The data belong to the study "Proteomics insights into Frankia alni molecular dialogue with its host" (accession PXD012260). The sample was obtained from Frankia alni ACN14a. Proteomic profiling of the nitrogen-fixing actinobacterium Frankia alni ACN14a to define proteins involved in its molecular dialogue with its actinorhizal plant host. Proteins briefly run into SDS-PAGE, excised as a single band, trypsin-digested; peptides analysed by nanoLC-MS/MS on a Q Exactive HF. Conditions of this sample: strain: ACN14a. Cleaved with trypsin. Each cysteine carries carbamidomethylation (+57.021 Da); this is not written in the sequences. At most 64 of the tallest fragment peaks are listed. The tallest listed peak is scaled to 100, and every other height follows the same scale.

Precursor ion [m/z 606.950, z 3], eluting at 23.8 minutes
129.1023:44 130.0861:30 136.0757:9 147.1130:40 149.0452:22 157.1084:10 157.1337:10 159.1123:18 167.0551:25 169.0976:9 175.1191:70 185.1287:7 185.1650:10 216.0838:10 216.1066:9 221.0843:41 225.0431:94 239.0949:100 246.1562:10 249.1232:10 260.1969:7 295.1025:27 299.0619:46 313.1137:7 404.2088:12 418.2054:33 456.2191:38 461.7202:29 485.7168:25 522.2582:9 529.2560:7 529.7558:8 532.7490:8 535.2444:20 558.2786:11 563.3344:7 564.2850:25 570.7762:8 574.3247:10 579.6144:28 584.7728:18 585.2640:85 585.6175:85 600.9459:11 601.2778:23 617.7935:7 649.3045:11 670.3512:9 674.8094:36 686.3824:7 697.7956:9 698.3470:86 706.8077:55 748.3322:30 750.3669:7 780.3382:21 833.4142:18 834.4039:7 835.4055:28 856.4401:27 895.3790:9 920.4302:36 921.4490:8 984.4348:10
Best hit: RSPDELHSM[Oxidation]VEDM[Oxidation]IK
Chance of being right: 99%
Modified residues: oxidation on M9 and oxidation on M13; Calculated mass: 1817.8288 Da; Matched intensity: 43%; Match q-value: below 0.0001; Organism: Frankia alni; Precursor neutral mass: 1817.828 Da; Stretches of unproven order: R1-D4
Marked peaks:
129.1023 44 y1-H2O
130.0861 30 y1-NH3
136.0757 9 unknown
147.1130 40 y1
149.0452 22 unknown
157.1084 10 unknown
157.1337 10 unknown
159.1123 18 unknown
167.0551 25 unknown
169.0976 9 unknown
175.1191 70 unknown
185.1287 7 unknown
185.1650 10 unknown
216.0838 10 unknown
216.1066 9 unknown
221.0843 41 unknown
225.0431 94 unknown
239.0949 100 unknown
246.1562 10 unknown
249.1232 10 unknown
260.1969 7 y2
295.1025 27 unknown
299.0619 46 unknown
313.1137 7 unknown
404.2088 12 unknown
418.2054 33 b7++
456.2191 38 b4
461.7202 29 b8++
485.7168 25 unknown
522.2582 9 y4
529.2560 7 unknown
529.7558 8 unknown
532.7490 8 unknown
535.2444 20 b9++
558.2786 11 unknown
563.3344 7 unknown
564.2850 25 unknown
570.7762 8 unknown
574.3247 10 unknown
579.6144 28 unknown
584.7728 18 b10++
585.2640 85 b5
585.6175 85 parent-CH4SO+++
600.9459 11 parent-H2O+++
601.2778 23 parent-NH3+++
617.7935 7 y10++
649.3045 11 unknown
670.3512 9 a6
674.8094 36 unknown
686.3824 7 unknown
697.7956 9 b12-H2O++
698.3470 86 b6
706.8077 55 b12++
748.3322 30 unknown
750.3669 7 y6
780.3382 21 unknown
833.4142 18 unknown
834.4039 7 unknown
835.4055 28 b7
856.4401 27 unknown
895.3790 9 unknown
920.4302 36 unknown
921.4490 8 unknown
984.4348 10 y8